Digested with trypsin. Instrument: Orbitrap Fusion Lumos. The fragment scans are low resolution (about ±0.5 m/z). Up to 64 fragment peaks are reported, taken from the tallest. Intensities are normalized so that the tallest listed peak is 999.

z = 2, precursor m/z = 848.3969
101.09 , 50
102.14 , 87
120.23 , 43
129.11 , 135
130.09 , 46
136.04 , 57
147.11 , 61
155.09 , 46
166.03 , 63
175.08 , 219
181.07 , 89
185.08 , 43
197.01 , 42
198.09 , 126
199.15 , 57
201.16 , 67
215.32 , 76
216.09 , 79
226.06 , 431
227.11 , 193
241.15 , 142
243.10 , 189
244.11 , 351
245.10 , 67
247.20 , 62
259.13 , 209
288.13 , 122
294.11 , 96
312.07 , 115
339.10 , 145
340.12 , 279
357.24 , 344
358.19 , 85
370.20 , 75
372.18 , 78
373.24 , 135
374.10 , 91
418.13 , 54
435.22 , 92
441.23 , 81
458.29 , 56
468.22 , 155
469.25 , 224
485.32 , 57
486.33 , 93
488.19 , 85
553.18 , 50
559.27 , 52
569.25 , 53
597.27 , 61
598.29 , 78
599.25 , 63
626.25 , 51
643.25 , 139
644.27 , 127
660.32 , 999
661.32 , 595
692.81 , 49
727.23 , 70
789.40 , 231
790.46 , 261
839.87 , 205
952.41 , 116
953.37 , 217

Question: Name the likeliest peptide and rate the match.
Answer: QDLEEEYEPQFLR (almost certain)

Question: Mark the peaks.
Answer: 101.09 [a1+], 136.04 [Imm-Y], 175.08 [y1+], 216.09 [a2+], 226.06 [b2-H2O+], 244.11 [b2+], 288.13 [y2+], 339.10 [b3-H2O+], 340.12 [b3-NH3+], 357.24 [b3+], 358.19 [b3+ isotope], 418.13 [y3-NH3+], 435.22 [y3+], 458.29 [a4+], 468.22 [b4-H2O+], 469.25 [b4-NH3+], 486.33 [b4+], 597.27 [b5-H2O+], 598.29 [b5-NH3+], 643.25 [y5-NH3+], 660.32 [y5+], 727.23 [b6-NH3+], 789.40 [y6+], 952.41 [y7+]